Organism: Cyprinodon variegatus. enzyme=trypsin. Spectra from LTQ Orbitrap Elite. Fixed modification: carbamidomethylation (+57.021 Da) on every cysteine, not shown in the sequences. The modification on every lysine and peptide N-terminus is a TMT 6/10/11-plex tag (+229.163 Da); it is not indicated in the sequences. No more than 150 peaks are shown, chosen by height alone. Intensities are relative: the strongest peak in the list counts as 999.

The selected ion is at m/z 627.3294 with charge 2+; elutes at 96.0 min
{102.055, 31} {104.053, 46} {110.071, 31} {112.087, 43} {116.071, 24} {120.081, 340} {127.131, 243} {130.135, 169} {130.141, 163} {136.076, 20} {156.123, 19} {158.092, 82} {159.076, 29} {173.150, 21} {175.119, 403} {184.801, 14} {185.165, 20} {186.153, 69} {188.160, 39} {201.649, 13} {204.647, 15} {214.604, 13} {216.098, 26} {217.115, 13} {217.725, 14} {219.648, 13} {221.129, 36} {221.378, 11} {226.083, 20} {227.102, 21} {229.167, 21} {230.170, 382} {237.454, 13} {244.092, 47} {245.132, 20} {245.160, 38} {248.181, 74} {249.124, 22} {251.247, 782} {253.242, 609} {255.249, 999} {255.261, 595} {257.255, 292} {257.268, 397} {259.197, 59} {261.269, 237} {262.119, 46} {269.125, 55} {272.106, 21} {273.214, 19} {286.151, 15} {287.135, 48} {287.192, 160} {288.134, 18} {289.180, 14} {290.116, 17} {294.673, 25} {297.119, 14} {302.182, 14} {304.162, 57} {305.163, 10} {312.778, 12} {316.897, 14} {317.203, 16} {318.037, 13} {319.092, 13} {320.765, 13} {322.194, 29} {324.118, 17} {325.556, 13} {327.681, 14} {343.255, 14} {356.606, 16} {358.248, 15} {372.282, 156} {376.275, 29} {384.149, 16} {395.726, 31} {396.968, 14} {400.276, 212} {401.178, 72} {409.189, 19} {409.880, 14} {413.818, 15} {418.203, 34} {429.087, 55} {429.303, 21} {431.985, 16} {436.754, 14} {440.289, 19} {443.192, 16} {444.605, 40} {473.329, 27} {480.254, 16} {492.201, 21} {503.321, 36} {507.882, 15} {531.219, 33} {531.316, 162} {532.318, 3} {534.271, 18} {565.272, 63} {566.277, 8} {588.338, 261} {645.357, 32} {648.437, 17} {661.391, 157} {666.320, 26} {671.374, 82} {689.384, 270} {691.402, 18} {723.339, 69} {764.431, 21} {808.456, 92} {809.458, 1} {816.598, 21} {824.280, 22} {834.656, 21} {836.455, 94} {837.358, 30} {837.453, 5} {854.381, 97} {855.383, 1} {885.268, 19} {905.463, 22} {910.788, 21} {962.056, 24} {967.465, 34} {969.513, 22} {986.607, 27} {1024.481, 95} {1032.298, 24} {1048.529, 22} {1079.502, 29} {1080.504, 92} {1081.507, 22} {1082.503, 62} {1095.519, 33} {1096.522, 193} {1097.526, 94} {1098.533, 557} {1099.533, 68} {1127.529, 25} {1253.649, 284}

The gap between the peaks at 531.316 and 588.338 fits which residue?
The peaks are 57.022 apart, matching glycine (G) with residue mass 57.021.

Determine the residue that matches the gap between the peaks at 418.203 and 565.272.
The residue matching the gap of 147.069 is phenylalanine (F), residue mass 147.068.

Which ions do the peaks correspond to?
[(175.12, "y1 +R"), (304.16, "y2 +E"), (418.20, "y3 +N"), (565.27, "y4 +F"), (666.32, "y5 +T"), (723.34, "y6 +G"), (854.38, "y7 +M"), (967.47, "y8 +L"), (287.19, "b1 +G"), (400.28, "b2 +L"), (531.32, "b3 +M"), (588.34, "b4 +G"), (689.38, "b5 +T"), (836.46, "b6 +F"), (158.09, "y1-NH3"), (286.15, "y2-H2O"), (287.14, "y2-NH3"), (401.18, "y3-NH3"), (837.36, "y7-NH3"), (671.37, "b5-H2O"), (259.20, "a1"), (372.28, "a2"), (503.32, "a3"), (661.39, "a5"), (808.46, "a6"), (1253.65, "prec"), (272.11, "internal MGT-H2O"), (290.12, "internal MGT"), (102.06, "immonium E"), (104.05, "immonium M"), (112.09, "immonium R-NH3"), (120.08, "immonium F"), (230.17, "tag ion"), (127.13, "reporter"), (130.14, "reporter"), (130.14, "reporter"), (305.16, "y2 13C"), (532.32, "b3 13C"), (566.28, "y4 13C"), (809.46, "a6 13C"), (837.45, "b6 13C"), (855.38, "y7 13C")]

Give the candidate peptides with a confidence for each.
GLMGTFNER - 99%

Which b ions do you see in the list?
b1, b2, b3, b4, b5 and b6.

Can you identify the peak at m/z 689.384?
Identity of m/z 689.384: b5 - the first 5 residues (GLMGT), charge 1+.

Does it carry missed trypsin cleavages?
No.